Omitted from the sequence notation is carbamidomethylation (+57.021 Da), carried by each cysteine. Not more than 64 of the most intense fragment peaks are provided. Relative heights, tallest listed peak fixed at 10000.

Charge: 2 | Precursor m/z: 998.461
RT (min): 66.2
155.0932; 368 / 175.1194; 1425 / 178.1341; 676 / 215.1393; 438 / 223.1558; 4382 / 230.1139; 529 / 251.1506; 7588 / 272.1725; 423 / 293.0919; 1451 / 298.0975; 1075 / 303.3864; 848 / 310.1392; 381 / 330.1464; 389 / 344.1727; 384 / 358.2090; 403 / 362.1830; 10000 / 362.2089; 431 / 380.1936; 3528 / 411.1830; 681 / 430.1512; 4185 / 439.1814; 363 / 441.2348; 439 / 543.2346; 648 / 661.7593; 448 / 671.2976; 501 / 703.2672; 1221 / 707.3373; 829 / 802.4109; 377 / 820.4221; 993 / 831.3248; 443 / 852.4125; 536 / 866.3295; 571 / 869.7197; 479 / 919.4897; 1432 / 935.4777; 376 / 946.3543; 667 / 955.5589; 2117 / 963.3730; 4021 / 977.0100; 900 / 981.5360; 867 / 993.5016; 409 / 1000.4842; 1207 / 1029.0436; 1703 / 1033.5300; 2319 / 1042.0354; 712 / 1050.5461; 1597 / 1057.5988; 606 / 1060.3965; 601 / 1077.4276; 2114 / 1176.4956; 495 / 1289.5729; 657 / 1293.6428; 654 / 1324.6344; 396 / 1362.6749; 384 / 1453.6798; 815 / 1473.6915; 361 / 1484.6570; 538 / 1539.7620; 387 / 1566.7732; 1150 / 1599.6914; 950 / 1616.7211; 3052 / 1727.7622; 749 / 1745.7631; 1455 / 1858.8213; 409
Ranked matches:
* HLEPTELVNPYCIHCN: 0.99
Share of listed intensity explained: 69%; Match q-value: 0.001; Source protein: Methionine--tRNA ligase (metG, Q6M0E5); Species: Methanococcus maripaludis
Annotated peaks:
362.1830	b3-H2O
251.1506	b2
223.1558	a2
430.1512	y3
380.1936	b3
1616.7211	y13
1033.5300	b9
1077.4276	y8
1745.7631	y14
293.0919	y2
919.4897	b8
703.2672	y5
1566.7732	b13
298.0975	internal HC
820.4221	b7
1599.6914	y13-NH3
707.3373	b6
1453.6798	b12
1727.7622	y14-H2O
411.1830	internal CIH
946.3543	y7-NH3
1289.5729	y10
1293.6428	b11
543.2346	y4
1060.3965	y8-NH3
866.3295	y6
852.4125	b14++
671.2976	internal PYCIH
1176.4956	y9
831.3248	internal PYCIHC
441.2348	internal LEPT
802.4109	b7-H2O

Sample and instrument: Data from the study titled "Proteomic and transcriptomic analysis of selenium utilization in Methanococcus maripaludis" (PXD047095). The sample analysed here came from Methanococcus maripaludis. Recorded for this sample: strain: JJ (DSM 2067); genome: CP026606; material: cells; medium: McSe medium. The peptides result from digestion with trypsin. The instrument in this experiment was Q Exactive; ions were fragmented by HCD.